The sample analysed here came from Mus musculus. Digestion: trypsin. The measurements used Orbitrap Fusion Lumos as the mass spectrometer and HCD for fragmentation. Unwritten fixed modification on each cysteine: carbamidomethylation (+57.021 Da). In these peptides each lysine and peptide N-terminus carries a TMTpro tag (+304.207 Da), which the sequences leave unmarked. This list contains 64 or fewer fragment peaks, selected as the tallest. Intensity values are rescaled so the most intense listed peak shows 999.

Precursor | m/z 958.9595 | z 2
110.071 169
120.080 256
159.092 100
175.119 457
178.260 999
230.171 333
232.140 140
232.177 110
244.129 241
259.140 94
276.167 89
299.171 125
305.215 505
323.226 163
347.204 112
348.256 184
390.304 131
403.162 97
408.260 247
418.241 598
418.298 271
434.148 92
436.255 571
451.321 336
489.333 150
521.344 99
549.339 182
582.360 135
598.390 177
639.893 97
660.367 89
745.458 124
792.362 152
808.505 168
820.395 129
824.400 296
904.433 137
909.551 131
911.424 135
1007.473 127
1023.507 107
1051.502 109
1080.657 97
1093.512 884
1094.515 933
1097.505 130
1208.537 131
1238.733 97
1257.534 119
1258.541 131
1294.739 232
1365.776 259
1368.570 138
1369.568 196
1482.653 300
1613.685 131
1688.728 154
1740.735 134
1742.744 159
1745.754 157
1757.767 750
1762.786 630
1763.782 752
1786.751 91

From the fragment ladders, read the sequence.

A neutral mass of 1915.904 Da follows from the precursor at m/z 958.9595 with charge 2+.

For the y series, read from the C-terminus and start from water plus a proton (19.018):
y1 175.119: +156.101 = R
y2 276.167: +101.048 = T
y3 347.204: +71.037 = A
y4 418.241: +71.037 = A
y6 660.367: +242.126 = a mass that would fit E + L/I
y7 820.395: +160.028 = C(+57.02)
y9 1093.512: +273.117 = a mass that would fit C(+57.02) + L/I, or S + W
y10 1208.537: +115.025 = D
y11 1368.570: +160.033 = C(+57.02)
From the last y ion to the whole peptide (MH+): 548.34 = a mass that would fit F + P, or L/I + M, after taking off the terminal +304.21

Take a proton (1.007) as the start and read the b series from the N-terminus:
b1 436.255: +435.248 = M with the terminal +304.21
b2 549.339: +113.084 = L/I
b4 824.400: +275.061 = a mass that would fit C(+57.02) + D
b5 911.424: +87.024 = S
b6 1097.505: +186.081 = W
b7 1257.534: +160.029 = C(+57.02)

So far the sequence reads MLCDSWC{242.126}AATR, with masses in place of the unread parts. L is written for L/I.

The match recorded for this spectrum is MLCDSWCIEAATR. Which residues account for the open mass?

242.126 Da is IE, whose residues add up to 242.127.
Total: 1915.892 Da calculated, 1915.904 Da from the precursor.

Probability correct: 99%
Annotated peaks:
  159.092 imm(W)
  175.119 y1
  244.129 int. AAT
  259.140 y2-NH3
  276.167 y2
  305.215 tag ion
  347.204 y3
  403.162 int. CIE
  408.260 a1
  418.241 y4
  434.148 int. SWC
  436.255 b1
  521.344 a2
  549.339 b2
  660.367 y6
  820.395 y7
  824.400 b4
  911.424 b5
  1093.512 y9
  1094.515 y9 13C
  1097.505 b6
  1208.537 y10
  1257.534 b7
  1258.541 b7 13C
  1368.570 y11
  1369.568 y11 13C